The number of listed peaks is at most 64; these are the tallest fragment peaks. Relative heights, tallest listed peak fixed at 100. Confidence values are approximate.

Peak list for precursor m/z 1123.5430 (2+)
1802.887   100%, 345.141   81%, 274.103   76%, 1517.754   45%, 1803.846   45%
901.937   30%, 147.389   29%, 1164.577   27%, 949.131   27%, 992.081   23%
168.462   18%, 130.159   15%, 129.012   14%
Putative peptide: SDAAVPSTPQQTSSVVAAEDASK
P(correct): 60%
Alternative assignments: anything else (40%)
Observed mass: 2245.071 Da
Explained peaks: 1802.89 y18, 345.14 b4, 274.10 b3, 1517.75 y15, 901.94 y18^2, 1164.58 y12

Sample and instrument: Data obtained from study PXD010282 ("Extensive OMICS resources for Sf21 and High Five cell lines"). Species in the dataset: Spodoptera frugiperda and Trichoplusia ni. Conditions of this sample: strain: High Five; material: cells; extract: tryptic peptides, high pH reversed-phase prefractionated; method: MaxQuant Andromeda peak list, HCD FTMS. The digestion used trypsin. Fragment m/z values are singly charged equivalents where a charge could be assigned, and as recorded otherwise.